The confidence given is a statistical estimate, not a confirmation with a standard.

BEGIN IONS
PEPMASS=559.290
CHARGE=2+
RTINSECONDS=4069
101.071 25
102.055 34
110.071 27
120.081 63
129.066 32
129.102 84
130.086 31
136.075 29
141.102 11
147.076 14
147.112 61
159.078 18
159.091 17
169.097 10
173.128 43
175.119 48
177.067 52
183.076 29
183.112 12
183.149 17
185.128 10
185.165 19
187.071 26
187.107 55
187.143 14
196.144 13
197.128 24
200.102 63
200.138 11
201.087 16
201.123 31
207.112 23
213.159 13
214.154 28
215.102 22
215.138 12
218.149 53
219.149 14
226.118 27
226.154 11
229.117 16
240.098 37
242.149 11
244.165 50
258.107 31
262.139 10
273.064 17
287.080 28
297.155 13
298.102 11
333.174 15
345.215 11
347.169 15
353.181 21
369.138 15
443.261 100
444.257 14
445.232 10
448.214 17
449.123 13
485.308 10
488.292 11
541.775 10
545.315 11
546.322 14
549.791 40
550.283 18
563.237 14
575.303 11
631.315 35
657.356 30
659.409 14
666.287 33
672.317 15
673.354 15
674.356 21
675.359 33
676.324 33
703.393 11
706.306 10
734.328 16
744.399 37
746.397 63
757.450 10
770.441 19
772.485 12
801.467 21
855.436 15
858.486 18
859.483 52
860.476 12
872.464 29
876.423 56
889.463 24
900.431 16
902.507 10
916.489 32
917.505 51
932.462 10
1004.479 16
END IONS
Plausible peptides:
1. LDGEKLEDAK (fairly high)
Bond coverage: 7 of 9; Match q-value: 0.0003; Observed mass: 1116.565 Da; Residues whose order the peaks leave open: G3-E4, L6-E7
What each peak is:
  147.112 y1
  218.149 y2
  333.174 y3
  575.303 y5
  703.393 y6
  889.463 y8
  445.232 y8++
  1004.479 y9
  229.117 b2
  900.431 b8
  129.102 y1-H2O
  130.086 y1-NH3
  200.138 y2-H2O
  201.123 a2
  550.283 prec-H2O++
  102.055 imm(E)

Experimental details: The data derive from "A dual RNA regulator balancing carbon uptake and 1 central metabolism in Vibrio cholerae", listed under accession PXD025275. Sample from Vibrio cholerae O1 biovar El Tor str. N16961. Sample conditions: material: cell lysate immunoprecipitate; genotype: wild type with empty vector control; treatment: anti-FLAG pull-down; medium: LB; time: mid-log phase. The proteins underwent trypsin digestion. Setup: Q Exactive Plus, HCD.